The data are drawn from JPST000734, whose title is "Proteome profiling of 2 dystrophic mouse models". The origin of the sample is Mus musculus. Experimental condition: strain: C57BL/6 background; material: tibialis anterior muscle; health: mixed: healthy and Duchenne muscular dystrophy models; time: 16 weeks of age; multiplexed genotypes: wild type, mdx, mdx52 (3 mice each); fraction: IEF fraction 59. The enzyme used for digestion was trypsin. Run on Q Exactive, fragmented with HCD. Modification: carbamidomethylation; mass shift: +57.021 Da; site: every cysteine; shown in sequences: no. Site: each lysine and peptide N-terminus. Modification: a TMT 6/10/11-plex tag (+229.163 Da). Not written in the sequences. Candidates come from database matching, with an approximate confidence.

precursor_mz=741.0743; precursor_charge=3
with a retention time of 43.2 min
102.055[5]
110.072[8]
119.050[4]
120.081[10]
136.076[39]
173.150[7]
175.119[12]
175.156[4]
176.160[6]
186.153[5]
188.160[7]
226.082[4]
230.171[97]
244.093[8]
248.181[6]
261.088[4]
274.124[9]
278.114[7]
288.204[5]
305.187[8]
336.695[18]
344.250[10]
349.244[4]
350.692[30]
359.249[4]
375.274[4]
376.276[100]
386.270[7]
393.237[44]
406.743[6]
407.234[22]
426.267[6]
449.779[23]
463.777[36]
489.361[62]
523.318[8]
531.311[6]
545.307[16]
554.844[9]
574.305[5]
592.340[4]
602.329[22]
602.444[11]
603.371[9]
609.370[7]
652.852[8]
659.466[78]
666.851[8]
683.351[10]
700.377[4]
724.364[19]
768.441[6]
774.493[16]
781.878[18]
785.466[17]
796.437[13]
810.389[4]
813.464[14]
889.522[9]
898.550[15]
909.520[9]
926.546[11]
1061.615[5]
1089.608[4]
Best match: RGPCIIYNEDN[Deamidated]GIIK (confidence 99%)
Mods: deamidation on N11 | Formula: C92[13C]8H163N23[15N]2O29S | Monoisotopic mass: 2220.1978 Da | Precursor error: +1.5 ppm | Share of listed intensity explained: 75% | Backbone bonds with an ion: 12 of 14 | Order taken from the database: G2-C4
Assigned peaks:
376.276 → y1
489.361 → y2
602.444 → y3
659.466 → y4
774.493 → y5
889.522 → y6
386.270 → b1
700.377 → b4
350.692 → b4^2
813.464 → b5
407.234 → b5^2
926.546 → b6
463.777 → b6^2
1089.608 → b7
545.307 → b7^2
602.329 → b8^2
666.851 → b9^2
724.364 → b10^2
781.878 → b11^2
810.389 → b12^2
359.249 → y1-NH3
426.267 → b2-NH3
523.318 → b3-NH3
683.351 → b4-NH3
796.437 → b5-NH3
909.520 → b6-NH3
785.466 → a5
898.550 → a6
1061.615 → a7
226.082 → internal NE-H2O
244.093 → internal NE
274.124 → internal CI
278.114 → internal YN
102.055 → Imm-E
136.076 → Imm-Y
230.171 → whole tag